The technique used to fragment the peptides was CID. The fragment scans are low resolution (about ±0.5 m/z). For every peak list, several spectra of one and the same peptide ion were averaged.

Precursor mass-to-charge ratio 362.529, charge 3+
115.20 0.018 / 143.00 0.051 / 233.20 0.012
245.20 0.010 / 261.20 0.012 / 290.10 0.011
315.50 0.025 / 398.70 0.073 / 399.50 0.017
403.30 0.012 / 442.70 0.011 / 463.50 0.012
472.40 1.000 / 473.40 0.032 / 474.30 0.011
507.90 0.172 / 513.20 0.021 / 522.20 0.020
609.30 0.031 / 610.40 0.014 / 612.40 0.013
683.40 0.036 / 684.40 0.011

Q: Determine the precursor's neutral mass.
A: 1084.565 Da, where the mass equals 3 times (m/z − 1.00728).

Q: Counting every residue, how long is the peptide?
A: It has 10 residues.

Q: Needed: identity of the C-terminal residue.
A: Lysine, symbol K.

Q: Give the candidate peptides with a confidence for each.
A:
#1 AAFLAVDNHK (confidence 99%)

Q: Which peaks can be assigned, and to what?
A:
143.00 → b2
315.50 → y8 3+
398.70 → y7 2+
472.40 → y8 2+
507.90 → y9 2+
513.20 → y4
683.40 → y6
684.40 → y6 13C